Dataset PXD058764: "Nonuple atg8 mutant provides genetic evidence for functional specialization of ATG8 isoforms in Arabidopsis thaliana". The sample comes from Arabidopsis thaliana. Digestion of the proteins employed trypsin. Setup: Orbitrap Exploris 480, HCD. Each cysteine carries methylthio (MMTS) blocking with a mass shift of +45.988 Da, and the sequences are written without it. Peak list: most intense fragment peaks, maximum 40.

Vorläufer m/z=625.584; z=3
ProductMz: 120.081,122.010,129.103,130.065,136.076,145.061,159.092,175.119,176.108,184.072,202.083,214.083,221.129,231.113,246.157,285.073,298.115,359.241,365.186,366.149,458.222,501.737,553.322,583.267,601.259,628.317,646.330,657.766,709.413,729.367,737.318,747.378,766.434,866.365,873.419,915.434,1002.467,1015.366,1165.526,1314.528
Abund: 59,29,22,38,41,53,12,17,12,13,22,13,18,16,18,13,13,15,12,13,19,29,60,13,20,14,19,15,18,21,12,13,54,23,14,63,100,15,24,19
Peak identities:
m/z 175.12: y1 +R
m/z 246.16: y2 +A
m/z 359.24: y3 +I
m/z 553.32: y5 +GH
m/z 709.41: y7 +GV
m/z 766.43: y8 +G
m/z 915.43: y9 +C
m/z 458.22: y9²⁺
m/z 1002.47: y10 +S
m/z 501.74: y10²⁺
m/z 1165.53: y11 +Y
m/z 583.27: y11²⁺
m/z 1314.53: y12 +C
m/z 657.77: y12²⁺
m/z 145.06: b2 +SG
m/z 202.08: b3 +G
m/z 184.07: b3-H2O
m/z 298.12: b5-H2O
m/z 136.08: imm Y
Candidates: {"SGGGGSGTCYSCGGVGHIAR": "99%"}
Elemental formula: C72H115N25O26S4
Intensity explained: 60%
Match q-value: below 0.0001
Neutral mass: 1873.730 Da